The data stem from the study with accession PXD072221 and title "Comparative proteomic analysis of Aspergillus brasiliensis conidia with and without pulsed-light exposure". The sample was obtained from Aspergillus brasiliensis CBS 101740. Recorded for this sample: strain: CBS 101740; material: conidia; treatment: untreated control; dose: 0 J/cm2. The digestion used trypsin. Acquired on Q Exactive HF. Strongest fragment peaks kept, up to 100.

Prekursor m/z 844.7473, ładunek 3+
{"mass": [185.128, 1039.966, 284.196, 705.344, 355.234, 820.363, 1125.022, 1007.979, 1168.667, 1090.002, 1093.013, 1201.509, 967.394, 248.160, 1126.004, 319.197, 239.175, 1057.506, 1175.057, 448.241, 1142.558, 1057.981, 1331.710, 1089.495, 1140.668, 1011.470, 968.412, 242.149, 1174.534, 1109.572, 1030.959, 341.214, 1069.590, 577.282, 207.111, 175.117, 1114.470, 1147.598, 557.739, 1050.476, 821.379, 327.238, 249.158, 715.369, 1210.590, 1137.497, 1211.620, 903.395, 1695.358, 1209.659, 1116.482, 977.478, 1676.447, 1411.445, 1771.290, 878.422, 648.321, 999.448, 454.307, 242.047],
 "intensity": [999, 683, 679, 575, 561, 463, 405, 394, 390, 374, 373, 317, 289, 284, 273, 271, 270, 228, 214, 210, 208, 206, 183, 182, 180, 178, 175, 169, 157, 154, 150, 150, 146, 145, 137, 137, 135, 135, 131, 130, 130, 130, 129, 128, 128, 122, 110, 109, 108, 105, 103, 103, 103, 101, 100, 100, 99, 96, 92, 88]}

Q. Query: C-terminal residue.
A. Lysine, written K.

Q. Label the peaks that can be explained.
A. 248.160 = y2; 319.197 = y3; 448.241 = y4; 577.282 = y5; 648.321 = y6; 705.344 = y7; 820.363 = y8; 967.394 = y9; 1114.470 = y10; 557.739 = y10^2+; 1201.509 = y11; 1011.470 = y18^2+; 1039.966 = y19^2+; 1089.495 = y20^2+; 1125.022 = y21^2+; 185.128 = b2; 284.196 = b3; 355.234 = b4; 454.307 = b5; 1069.590 = b11; 1168.667 = b12; 1331.710 = b13; 1050.476 = y10-CH4SO; 1137.497 = y11-CH4SO; 1030.959 = y19-H2O^2+; 1057.506 = y20-CH4SO^2+; 327.238 = a4; 1140.668 = a12; 242.149 = internal-AVA; 1090.002 = y20^2+ 13C

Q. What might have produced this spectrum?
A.
1. LAVAVGSLRDSVYSFM(+15.99)DGAEEATK (near certain)

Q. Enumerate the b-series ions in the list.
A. b2, b3, b4, b5, b11, b12 and b13.